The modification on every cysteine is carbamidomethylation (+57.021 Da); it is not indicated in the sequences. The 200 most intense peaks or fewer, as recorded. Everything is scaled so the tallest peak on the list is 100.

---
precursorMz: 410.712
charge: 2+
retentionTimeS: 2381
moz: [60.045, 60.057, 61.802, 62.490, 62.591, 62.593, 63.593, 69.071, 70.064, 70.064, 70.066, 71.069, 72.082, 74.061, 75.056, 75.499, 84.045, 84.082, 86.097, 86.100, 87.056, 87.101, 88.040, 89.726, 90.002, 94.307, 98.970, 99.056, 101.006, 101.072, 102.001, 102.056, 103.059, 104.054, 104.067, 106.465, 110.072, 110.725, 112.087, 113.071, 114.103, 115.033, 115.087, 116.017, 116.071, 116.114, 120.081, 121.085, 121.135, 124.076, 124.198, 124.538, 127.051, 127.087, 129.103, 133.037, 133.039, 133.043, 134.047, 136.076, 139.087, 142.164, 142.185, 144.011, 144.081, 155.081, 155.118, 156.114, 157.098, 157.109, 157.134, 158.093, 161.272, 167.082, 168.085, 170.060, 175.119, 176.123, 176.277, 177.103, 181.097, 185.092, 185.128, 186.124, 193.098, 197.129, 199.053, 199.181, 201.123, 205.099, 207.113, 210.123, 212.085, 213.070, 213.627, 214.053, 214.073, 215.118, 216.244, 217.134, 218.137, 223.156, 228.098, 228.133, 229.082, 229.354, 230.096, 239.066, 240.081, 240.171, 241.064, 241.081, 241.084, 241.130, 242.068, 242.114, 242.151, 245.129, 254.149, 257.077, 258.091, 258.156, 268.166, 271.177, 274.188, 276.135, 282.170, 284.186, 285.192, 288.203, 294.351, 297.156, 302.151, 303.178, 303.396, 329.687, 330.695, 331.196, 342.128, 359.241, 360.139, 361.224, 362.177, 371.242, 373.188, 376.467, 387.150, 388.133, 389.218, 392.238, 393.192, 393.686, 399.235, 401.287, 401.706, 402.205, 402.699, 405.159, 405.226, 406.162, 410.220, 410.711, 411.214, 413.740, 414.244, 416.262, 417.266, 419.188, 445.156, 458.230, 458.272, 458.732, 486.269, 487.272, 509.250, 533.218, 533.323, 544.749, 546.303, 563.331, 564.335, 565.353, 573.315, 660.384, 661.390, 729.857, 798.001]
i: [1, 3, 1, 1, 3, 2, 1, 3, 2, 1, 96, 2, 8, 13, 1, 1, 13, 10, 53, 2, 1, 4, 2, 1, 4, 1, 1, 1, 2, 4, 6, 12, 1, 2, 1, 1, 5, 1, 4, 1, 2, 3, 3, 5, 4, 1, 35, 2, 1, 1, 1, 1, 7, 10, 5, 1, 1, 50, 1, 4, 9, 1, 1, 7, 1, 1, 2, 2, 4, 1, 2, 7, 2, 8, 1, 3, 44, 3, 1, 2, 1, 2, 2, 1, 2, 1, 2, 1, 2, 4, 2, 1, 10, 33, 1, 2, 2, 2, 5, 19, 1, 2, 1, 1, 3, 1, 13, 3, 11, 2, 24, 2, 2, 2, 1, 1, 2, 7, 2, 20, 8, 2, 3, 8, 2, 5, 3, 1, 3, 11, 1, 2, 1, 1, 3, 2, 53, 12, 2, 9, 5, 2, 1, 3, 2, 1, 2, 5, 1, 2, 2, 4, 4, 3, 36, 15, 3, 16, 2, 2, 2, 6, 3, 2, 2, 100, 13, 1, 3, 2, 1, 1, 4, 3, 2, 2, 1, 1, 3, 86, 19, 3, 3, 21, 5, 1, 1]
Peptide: CPFGAIR
Confidence: 99%
Molecular formula: C36H57N11O9S | Share of listed intensity explained: 65% | Backbone bonds with an ion: 6 of 6 | Residues the ladder does not order: none
Matched peaks:
- y1, 175.119
- y2, 288.203
- y3, 359.241
- y4, 416.262
- y5, 563.331
- y5++, 282.170
- y6, 660.384
- y6++, 330.695
- b2, 258.091
- b3, 405.159
- b5, 533.218
- y1-H2O, 157.109
- y1-NH3, 158.093
- y2-NH3, 271.177
- y4-NH3, 399.235
- y5-NH3, 546.303
- b2-H2O, 240.081
- b3-H2O, 387.150
- a1, 133.043
- a2, 230.096
- parent-H2O++, 401.706
- parent++, 410.711
- int. AI-CO, 157.134
- int. FG-CO, 177.103
- int. AI, 185.128
- int. FG, 205.099
- int. PF-CO, 217.134
- int. GAI, 242.151
- int. PF, 245.129
- int. FGA, 276.135
- int. PFG, 302.151
- int. PFGA, 373.188
- int. FGAI, 389.218
- int. PFGAI, 486.269
- imm. P, 70.066
- imm. L/I, 86.097
- imm. R-NH3, 112.087
- imm. F, 120.081
- imm. P isotope, 71.069
- imm. L/I isotope, 87.101
- imm. F isotope, 121.085
- a1 isotope, 134.047
- y1 isotope, 176.123
- int. PF-CO isotope, 218.137
- y6++ isotope, 331.196
- parent-H2O++ isotope, 402.205
- b3 isotope, 406.162
- parent++ isotope, 411.214
- y4 isotope, 417.266
- y5 isotope, 564.335
- y6 isotope, 661.390

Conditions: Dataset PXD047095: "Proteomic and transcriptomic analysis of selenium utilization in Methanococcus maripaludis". Sample from Methanococcus maripaludis. Cell pellets lysed in urea/thiourea, reduced with DTT, alkylated with iodoacetamide, trypsin digested, ZipTip C18 desalted; nanoLC on Acclaim PepMap C18 with label-free DDA on a Q Exactive HF via NanoMate. Sample details: strain: JJ (DSM 2067); genome: CP026606; material: cells; medium: McSe medium. Digestion was done with trypsin. Dissociation method: HCD.